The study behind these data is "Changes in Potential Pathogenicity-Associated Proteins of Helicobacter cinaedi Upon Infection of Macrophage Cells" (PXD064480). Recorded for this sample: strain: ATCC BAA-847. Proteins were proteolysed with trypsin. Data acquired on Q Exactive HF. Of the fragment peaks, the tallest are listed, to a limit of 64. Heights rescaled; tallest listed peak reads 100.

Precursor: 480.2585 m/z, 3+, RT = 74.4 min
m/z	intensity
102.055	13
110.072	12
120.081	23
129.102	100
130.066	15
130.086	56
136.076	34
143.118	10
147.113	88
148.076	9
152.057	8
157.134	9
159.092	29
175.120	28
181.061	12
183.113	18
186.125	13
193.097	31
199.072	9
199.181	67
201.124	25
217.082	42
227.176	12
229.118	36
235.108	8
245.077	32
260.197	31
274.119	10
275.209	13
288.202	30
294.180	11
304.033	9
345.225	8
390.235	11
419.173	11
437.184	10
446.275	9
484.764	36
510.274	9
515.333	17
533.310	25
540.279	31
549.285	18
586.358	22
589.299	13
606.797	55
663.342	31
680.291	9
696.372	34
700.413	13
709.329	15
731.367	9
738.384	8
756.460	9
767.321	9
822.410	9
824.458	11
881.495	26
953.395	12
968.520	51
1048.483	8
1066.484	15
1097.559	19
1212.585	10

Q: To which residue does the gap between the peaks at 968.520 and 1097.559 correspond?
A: A residue mass of 129.043, that of glutamate (E), matches the observed gap of 129.039.

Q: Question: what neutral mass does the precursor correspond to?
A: Computed: 1437.754 Da. Method: (m/z − 1.00728) × 3.

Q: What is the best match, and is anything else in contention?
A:
- ILDESGKYSWIK (prob. 99%)

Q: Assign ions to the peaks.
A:
147.113: y1 +K
260.197: y2 +I
446.275: y3 +W
533.310: y4 +S
696.372: y5 +Y
824.458: y6 +K
881.495: y7 +G
968.520: y8 +S
484.764: y8 2+
1097.559: y9 +E
549.285: y9 2+
1212.585: y10 +D
606.797: y10 2+
663.342: y11 2+ +L
227.176: b2 +IL
129.102: y1-H2O
130.086: y1-NH3
540.279: y9-H2O 2+
199.181: a2
186.125: int GK
199.072: int ES-H2O
201.124: int LD-CO
217.082: int ES
229.118: int LD
245.077: int DE
274.119: int SW
419.173: int YSW-H2O
437.184: int YSW
102.055: imm. E
136.076: imm. Y
159.092: imm. W

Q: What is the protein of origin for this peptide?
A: Membrane-bound hydrogenase 1 large subunit (hyaB, A0AAI8QGT9), residues 363 to 374.